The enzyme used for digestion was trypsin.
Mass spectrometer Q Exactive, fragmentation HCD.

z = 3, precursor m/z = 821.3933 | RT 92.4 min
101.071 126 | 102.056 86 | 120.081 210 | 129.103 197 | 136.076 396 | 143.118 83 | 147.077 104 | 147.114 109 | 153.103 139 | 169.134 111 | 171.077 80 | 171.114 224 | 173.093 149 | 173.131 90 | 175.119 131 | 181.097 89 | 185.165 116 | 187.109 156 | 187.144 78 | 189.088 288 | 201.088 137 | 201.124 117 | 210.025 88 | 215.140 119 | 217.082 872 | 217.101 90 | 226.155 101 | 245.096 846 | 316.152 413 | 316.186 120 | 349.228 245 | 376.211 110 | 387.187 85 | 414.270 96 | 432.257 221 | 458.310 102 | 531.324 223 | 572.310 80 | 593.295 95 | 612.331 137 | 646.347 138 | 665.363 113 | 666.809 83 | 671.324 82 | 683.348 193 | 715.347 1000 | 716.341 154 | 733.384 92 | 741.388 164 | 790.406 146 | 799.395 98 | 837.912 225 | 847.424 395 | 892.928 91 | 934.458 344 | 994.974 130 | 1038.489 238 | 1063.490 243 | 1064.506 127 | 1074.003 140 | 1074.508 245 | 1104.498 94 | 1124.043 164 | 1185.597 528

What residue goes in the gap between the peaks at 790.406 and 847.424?
Gap 57.018: glycine (G), residue mass 57.021.

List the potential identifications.
SEVASGEQPKDTGIESGGSDVGSLR (99%)

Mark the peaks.
- y1, 175.119
- y4, 432.257
- y5, 531.324
- y6, 646.347
- y7, 733.384
- y8, 790.406
- y9, 847.424
- y10, 934.458
- y11, 1063.490
- y17^2, 837.912
- y20^2, 994.974
- y21^2, 1038.489
- y22^2, 1074.003
- b2, 217.082
- b3, 316.152
- b4, 387.187
- y15-H2O^2, 716.341
- y18-H2O^2, 892.928
- a2, 189.088
- internal PKDTGI, 612.331
- immonium Q, 101.071
- immonium E, 102.056
- y22^2 isotope, 1074.508

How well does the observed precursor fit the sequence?
The computed m/z is 821.3929; the error is therefore +0.5 ppm.

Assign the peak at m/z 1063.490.
m/z 1063.490 is identified as y11, representing the last 11 residues (ESGGSDVGSLR), charge 1+.

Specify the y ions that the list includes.
y1, y4, y5, y6, y7, y8, y9, y10, y11, y17, y20, y21 and y22.

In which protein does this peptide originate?
BAT2 N-terminal domain-containing protein (AXG93_1487s1160, A0A176WN51), residues 1359 to 1383.